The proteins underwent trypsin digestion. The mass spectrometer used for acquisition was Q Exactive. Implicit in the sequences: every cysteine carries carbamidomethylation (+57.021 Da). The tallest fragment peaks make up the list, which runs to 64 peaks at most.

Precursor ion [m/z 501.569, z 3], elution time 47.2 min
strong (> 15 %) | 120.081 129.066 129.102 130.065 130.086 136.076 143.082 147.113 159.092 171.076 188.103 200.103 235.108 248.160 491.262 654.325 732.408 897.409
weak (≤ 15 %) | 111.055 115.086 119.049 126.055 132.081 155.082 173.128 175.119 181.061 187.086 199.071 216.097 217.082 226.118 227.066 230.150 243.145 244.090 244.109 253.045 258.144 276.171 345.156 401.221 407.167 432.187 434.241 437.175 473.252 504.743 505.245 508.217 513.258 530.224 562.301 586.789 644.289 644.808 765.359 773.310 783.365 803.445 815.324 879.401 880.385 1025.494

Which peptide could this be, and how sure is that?
NTDFKNEYGWTK
Match confidence: confident, 99%
Next best: none found

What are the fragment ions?
147.11  y1 +K
248.16  y2 +T
434.24  y3 +W
491.26  y4 +G
654.33  y5 +Y
783.37  y6 +E
897.41  y7 +N
1025.49  y8 +K
513.26  y8^2
586.79  y9^2 +F
216.10  b2 +NT
129.10  y1-18
130.09  y1-17
230.15  y2-18
473.25  y4-18
765.36  y6-18
879.40  y7-18
880.39  y7-17
504.74  y8-17^2
199.07  b2-17
188.10  a2
217.08  internal TD
243.15  internal KN
244.11  internal GW
276.17  internal FK
345.16  internal GWT
508.22  internal YGWT
120.08  imm(F)
136.08  imm(Y)
159.09  imm(W)
505.25  y8-17^2 isotope

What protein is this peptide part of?
Cupin type-1 domain-containing protein (LOC101260540, A0A3Q7H3C7), residues 289 to 300.